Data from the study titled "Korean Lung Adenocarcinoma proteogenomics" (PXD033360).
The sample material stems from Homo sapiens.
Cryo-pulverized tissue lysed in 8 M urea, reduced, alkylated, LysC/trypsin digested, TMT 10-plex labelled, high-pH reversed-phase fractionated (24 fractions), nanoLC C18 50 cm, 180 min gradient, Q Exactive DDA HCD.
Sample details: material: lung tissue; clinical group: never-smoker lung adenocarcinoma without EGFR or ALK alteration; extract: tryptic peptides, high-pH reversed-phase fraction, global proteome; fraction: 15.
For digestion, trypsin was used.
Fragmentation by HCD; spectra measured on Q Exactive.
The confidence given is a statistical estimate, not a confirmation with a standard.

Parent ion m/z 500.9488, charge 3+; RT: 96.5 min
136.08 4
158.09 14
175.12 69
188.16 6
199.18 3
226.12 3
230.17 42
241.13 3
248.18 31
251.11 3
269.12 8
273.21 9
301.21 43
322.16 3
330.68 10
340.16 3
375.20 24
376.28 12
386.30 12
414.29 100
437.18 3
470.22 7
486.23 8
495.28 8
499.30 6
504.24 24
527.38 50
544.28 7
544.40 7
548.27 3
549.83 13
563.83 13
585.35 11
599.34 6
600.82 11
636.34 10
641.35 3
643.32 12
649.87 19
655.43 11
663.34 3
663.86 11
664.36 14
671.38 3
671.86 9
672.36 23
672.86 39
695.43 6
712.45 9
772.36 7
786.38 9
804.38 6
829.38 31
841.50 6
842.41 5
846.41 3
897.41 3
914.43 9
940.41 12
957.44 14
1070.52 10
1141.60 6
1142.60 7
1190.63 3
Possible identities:
  [TMT6plex]-ALLQGEREAER, 0.99
Molecular formula: C60[13C]4H110N19[15N]O21; Intensity explained: 68%; Cleavages seen: 10 of 10; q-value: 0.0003; Protein match: Pleckstrin homology-like domain family B member 1 (PHLDB1, Q86UU1); Organism: Homo sapiens; Observed mass: 1499.825 Da
Peaks accounted for:
158.09 y1-NH3
175.12 y1
230.17 intact tag
273.21 a1
301.21 b1
322.16 y5-NH3 2+
330.68 y5 2+
375.20 y3
386.30 a2
414.29 b2
486.23 y4-H2O
495.28 prec-NH3 3+
499.30 b7 2+
504.24 y4
527.38 b3
544.28 y9 2+
563.83 b8 2+
599.34 b9 2+
600.82 y10 2+
643.32 y5-NH3
655.43 b4
663.86 b10 2+
664.36 b10 2+ M+1
695.43 b5-NH3
712.45 b5
772.36 y6-NH3
829.38 y7-NH3
841.50 b6
846.41 y7
957.44 y8-NH3
1070.52 y9-NH3